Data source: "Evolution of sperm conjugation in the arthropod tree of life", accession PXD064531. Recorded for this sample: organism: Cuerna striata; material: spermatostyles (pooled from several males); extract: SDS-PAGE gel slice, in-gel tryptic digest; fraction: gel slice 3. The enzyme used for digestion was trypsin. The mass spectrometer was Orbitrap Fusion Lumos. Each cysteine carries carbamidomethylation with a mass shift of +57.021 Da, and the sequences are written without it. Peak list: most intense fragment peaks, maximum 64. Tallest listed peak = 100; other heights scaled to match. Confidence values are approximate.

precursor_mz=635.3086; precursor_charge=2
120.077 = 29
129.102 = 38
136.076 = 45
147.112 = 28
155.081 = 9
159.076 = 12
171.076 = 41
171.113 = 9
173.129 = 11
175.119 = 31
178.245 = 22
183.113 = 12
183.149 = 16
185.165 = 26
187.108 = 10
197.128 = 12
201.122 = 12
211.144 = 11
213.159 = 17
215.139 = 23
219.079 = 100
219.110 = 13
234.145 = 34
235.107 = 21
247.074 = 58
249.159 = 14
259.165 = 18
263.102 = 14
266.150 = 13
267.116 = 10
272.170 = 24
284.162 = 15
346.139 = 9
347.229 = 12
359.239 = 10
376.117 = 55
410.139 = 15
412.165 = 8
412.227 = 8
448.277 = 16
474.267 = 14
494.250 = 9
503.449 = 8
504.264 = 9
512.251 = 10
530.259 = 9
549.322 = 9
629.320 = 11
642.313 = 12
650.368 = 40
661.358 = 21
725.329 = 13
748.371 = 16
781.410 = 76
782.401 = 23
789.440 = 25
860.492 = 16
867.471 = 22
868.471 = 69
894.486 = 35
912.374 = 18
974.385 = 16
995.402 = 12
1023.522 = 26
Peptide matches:
* DMEIMTTTLSK	0.99
PTMs: none | Elemental formula: C52H92N12O20S2 | Calculated mass: 1268.5992 Da | Share of listed intensity explained: 36% | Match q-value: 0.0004 | Precursor neutral mass: 1268.603 Da | Order not shown by the fragments: D1-M2
Fragment matches:
147.112,y1
234.145,y2
347.229,y3
448.277,y4
549.322,y5
650.368,y6
781.410,y7
894.486,y8
247.074,b2
376.117,b3
129.102,y1-H2O
219.079,a2